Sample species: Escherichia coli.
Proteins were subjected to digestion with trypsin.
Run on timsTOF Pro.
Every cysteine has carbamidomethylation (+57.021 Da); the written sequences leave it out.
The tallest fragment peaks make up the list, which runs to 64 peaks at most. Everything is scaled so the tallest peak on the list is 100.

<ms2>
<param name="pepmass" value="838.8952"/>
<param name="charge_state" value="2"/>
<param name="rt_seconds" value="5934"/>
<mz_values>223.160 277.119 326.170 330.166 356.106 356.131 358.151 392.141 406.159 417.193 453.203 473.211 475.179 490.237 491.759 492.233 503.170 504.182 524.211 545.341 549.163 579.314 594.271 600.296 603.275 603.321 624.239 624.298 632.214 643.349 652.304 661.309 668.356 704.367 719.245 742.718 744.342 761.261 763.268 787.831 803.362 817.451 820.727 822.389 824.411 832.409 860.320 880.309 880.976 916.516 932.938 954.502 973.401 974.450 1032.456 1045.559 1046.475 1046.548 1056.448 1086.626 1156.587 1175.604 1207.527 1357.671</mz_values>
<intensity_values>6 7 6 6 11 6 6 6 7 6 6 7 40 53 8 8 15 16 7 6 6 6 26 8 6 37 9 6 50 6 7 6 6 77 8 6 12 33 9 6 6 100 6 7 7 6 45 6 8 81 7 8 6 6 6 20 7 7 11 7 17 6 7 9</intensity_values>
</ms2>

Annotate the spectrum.
277.12: int(FE), 356.11: b3, 392.14: int(EDF), 406.16: int(FEE), 473.21: y3-NH3, 475.18: a4, 490.24: y3, 503.17: b4, 603.32: y4, 632.21: b5, 704.37: y5, 761.26: b6, 817.45: y6, 860.32: b7, 916.52: y7, 973.40: b8, 1045.56: y8, 1056.45: b9-H2O, 1156.59: y9-H2O

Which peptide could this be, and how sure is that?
{"(-17.03)-QEDFEEVITLWER": "99%"}

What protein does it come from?
Acetyltransferase YpeA (ypeA, P63421), residues 8 to 20.

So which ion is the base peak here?
The m/z 817.451 peak is y6, meaning the last 6 residues (ITLWER), charge 1+.